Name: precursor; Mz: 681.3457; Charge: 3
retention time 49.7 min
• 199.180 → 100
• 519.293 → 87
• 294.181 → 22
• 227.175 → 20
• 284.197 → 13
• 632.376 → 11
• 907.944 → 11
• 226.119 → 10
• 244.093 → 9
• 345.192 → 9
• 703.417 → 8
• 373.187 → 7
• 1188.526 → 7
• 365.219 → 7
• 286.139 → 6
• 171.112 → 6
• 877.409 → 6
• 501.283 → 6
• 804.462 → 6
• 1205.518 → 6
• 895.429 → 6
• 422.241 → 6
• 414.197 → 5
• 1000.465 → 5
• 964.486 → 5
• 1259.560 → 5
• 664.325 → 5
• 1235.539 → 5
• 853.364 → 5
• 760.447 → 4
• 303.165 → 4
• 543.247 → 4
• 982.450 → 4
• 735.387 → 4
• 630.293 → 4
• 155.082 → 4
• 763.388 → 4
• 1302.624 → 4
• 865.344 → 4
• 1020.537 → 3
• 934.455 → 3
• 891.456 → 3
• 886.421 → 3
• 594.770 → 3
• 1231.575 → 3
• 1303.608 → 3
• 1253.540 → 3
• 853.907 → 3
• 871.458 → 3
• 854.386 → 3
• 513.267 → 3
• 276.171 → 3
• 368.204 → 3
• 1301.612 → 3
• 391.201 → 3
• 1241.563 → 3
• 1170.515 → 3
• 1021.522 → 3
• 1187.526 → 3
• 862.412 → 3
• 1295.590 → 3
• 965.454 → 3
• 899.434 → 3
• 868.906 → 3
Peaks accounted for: 294.181 is y2; 365.219 is y3; 422.241 is y4; 519.293 is y5; 632.376 is y6; 703.417 is y7; 804.462 is y8; 1020.537 is y10; 227.175 is b2; 284.197 is b3; 664.325 is b6; 763.388 is b7; 891.456 is b9; 276.171 is y2-H2O; 899.434 is y18-H2O++; 199.180 is a2; 1021.522 is p++; 155.082 is int. PG; 171.112 is int. IG; 226.119 is int. PGA; 373.187 is int. PGAF
Proposed peptide: IIGLDQVAGMSETALPGAFK, carrying an aluminium ion in place of three protons (+23.958 Da) at an undetermined site - 90%
Taxon: Homo sapiens

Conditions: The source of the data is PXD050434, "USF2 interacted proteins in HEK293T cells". The sample derives from Homo sapiens. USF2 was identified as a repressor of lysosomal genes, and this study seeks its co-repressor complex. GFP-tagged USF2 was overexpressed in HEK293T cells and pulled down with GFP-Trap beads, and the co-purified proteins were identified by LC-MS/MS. Sample conditions: strain: HEK293T; material: cells; genotype: overexpression of GFP-USF2; treatment: GFP-Trap pull-down (bait GFP-USF2); extract: GFP-Trap eluate. The sample was digested using trypsin. Run on Orbitrap Exploris 240, fragmented with HCD.